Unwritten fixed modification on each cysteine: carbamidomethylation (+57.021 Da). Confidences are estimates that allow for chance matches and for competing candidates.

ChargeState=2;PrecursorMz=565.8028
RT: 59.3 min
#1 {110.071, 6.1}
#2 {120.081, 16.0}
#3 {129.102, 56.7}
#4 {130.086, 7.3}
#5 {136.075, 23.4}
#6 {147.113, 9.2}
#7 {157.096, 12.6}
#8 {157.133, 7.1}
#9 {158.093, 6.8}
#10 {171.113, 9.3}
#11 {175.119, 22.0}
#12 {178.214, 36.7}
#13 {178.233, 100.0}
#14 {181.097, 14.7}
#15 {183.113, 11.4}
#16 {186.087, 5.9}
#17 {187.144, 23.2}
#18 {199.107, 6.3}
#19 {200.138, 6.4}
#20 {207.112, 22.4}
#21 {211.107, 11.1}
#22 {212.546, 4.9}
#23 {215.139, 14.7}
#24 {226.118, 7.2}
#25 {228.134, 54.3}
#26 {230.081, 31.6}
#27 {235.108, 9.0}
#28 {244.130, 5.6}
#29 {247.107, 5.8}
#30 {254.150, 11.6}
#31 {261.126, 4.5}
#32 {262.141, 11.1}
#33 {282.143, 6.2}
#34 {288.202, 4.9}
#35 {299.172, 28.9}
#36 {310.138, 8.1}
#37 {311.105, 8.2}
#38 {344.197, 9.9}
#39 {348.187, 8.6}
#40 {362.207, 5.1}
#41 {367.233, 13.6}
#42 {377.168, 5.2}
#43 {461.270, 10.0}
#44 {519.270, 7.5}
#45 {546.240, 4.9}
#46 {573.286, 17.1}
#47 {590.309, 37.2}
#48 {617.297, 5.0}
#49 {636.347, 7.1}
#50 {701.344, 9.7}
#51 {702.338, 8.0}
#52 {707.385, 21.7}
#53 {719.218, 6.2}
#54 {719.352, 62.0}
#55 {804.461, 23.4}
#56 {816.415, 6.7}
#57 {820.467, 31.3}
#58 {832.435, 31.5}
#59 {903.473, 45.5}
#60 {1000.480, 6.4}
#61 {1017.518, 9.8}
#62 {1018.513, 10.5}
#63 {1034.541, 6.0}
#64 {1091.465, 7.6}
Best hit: LNALEACALR
Conf.: outside chance, 25%
Could also be: LNAIEACAIR (outside chance, 25%); LNAIEACALR (outside chance, 25%); LNALEACAIR (outside chance, 25%)
The I/L forms fit the peaks equally well.
Precursor neutral mass: 1129.591 Da
Assigned peaks, assuming the first: {"175.119": "y1+", "288.202": "y2+", "519.270": "y4+", "590.309": "y5+", "719.352": "y6+", "832.435": "y7+", "903.473": "y8+", "1017.518": "y9+", "228.134": "b2+", "299.172": "b3+", "158.093": "y1-NH3+", "573.286": "y5-NH3+", "701.344": "y6-H2O+", "1000.480": "y9-NH3+", "211.107": "b2-NH3+", "282.143": "b3-NH3+", "200.138": "a2+", "1018.513": "y9+ isotope"}

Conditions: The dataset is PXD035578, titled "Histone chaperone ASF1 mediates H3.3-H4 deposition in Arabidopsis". Organism of origin: Arabidopsis thaliana. The sample: strain: Col-0; method: IP-MS, 140 min gradient, Orbitrap. The protein sample was treated with trypsin for digestion. MS/MS fragmentation: HCD.